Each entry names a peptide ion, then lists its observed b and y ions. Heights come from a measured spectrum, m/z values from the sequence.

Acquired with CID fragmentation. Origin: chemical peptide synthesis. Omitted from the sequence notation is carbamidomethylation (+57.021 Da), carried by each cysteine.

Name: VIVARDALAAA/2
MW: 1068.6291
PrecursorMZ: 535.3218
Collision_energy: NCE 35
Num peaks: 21
161.092 3 y2
213.160 4 b2
232.129 3 y3
312.228 2 b3
327.700 6 b6(2+)
383.265 2 b4
416.250 2 y5
419.761 2 b8(2+)
429.246 4 y9(2+)
455.279 27 b9(2+)
485.788 3 y10(2+)
490.798 100 b10(2+)
531.277 1 y6
539.366 3 b5
654.393 2 b6
687.378 3 y7
758.416 10 y8
838.515 15 b8
857.484 12 y9
909.552 22 b9
980.589 1 b10

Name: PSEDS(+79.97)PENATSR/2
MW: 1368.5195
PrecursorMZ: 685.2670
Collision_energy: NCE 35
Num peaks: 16
262.151 3 y2
314.135 5 b3
363.199 7 y3
429.162 25 b4
434.236 8 y4
548.279 10 y5
593.225 5 y10(2+)
596.160 2 b5
636.741 100 y11(2+)
677.321 37 y6
774.374 45 y7
822.255 3 b7
936.298 2 b8
941.372 12 y8
1056.399 6 y9
1272.474 1 y11

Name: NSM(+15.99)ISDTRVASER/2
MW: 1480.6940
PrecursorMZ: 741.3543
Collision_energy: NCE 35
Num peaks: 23
304.162 2 y2
349.118 11 b3
359.204 2 y6(2+)
391.194 3 y3
409.728 100 y7(2+)
462.202 14 b4
467.241 3 y8(2+)
510.743 3 b9(2+)
546.261 1 b10(2+)
549.234 2 b5
561.299 10 y5
567.299 5 y10(2+)
640.817 4 y11(2+)
664.261 11 b6
684.333 5 y12(2+)
717.400 3 y6
818.448 79 y7
921.409 3 b8
933.475 2 y8
1020.478 7 b9
1091.515 3 b10
1178.547 2 b11
1307.590 15 b12

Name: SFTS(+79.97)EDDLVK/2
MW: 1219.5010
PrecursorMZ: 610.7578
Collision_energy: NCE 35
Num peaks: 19
235.108 27 b2
246.181 12 y2
295.163 2 y5(2+)
336.155 20 b3
359.265 30 y3
443.184 7 y7(2+)
474.292 16 y4
493.708 100 y8(2+)
503.154 17 b4
567.242 39 y9(2+)
589.319 58 y5
632.196 6 b5
718.362 33 y6
747.223 12 b6
862.250 12 b7
885.360 42 y7
975.334 6 b8
986.408 77 y8
1074.403 22 b9

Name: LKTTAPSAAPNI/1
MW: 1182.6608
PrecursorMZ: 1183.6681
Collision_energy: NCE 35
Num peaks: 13
343.234 5 b3
414.235 2 y4
485.272 1 y5
515.319 2 b5
669.357 41 y7
699.404 3 b7
740.394 7 y8
770.441 20 b8
841.478 100 b9
938.531 2 b10
942.489 3 y10
1052.573 11 b11
1070.584 5 y11